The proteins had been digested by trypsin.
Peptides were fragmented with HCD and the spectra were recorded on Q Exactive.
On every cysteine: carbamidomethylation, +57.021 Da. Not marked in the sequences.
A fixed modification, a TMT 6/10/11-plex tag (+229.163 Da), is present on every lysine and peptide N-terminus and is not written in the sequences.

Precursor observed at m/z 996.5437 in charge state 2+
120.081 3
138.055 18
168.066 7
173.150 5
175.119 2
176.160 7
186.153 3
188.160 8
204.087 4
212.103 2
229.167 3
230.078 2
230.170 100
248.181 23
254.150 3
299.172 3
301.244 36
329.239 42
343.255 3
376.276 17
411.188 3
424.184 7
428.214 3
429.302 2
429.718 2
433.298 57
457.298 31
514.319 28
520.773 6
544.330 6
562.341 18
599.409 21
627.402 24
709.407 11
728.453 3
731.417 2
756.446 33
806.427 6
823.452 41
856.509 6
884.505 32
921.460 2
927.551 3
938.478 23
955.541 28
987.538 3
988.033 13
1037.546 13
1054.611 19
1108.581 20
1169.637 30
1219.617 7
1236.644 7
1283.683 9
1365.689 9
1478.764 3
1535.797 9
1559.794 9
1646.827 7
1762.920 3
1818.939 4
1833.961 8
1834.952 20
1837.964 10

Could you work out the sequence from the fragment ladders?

The neutral mass calculated from the precursor m/z 996.5437 and charge 2+ is 1991.073 Da.

With water plus a proton (19.018) as the starting point, the y ladder from the C-terminus reads:
y1 376.276: +357.258 = K(+229.16)
y2 433.298: +57.022 = G
y3 562.341: +129.043 = E
y4 709.407: +147.066 = F
y5 823.452: +114.045 = N
y6 938.478: +115.026 = D
y7 1037.546: +99.068 = V
y8 1108.581: +71.035 = A
y9 1236.644: +128.063 = Q
y10 1365.689: +129.045 = E
y11 1478.764: +113.075 = L/I
y12 1535.797: +57.033 = G
Interval from the last y ion to the full peptide (MH+): 456.28 = perhaps A + R, or L/I + N, or Q + V, after taking off the terminal +229.16 (order unknown)

The b series is read from the N-terminus and starts from a proton (1.007):
b1 329.239: +328.232 = V with the terminal +229.16
b2 457.298: +128.059 = Q
b3 514.319: +57.021 = G
b4 627.402: +113.083 = L/I
b5 756.446: +129.044 = E
b6 884.505: +128.059 = Q
b7 955.541: +71.036 = A
b8 1054.611: +99.070 = V
b9 1169.637: +115.026 = D
b10 1283.683: +114.046 = N
b12 1559.794: +276.111 = perhaps E + F (order unknown)
From the end of the b ladder to the whole peptide (MH+, less water): 414.28 = perhaps G + K(+229.16) (order unknown)

The matched peptide is VQGLEQAVDNFEGK, calculated mass 1991.073 Da. The steps do not tell L from I, so the letters chosen there are not shown by the ladders.

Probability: 99%
Interpreted peaks: 120.081 [immonium F], 230.078 [int. DN], 230.170 [whole tag], 299.172 [int. QGL], 301.244 [a1+], 329.239 [b1+], 376.276 [y1+], 428.214 [int. QGLE], 429.302 [a2+], 433.298 [y2+], 457.298 [b2+], 514.319 [b3+], 544.330 [y3-H2O+], 562.341 [y3+], 599.409 [a4+], 627.402 [b4+], 709.407 [y4+], 728.453 [a5+], 756.446 [b5+], 806.427 [y5-NH3+], 823.452 [y5+], 856.509 [a6+], 884.505 [b6+], 921.460 [y6-NH3+], 927.551 [a7+], 938.478 [y6+], 955.541 [b7+], 987.538 [p-H2O++], 988.033 [p-NH3++], 1037.546 [y7+], 1054.611 [b8+], 1108.581 [y8+], 1169.637 [b9+], 1219.617 [y9-NH3+], 1236.644 [y9+], 1283.683 [b10+], 1365.689 [y10+], 1478.764 [y11+], 1535.797 [y12+], 1559.794 [b12+], 1646.827 [y13-NH3+]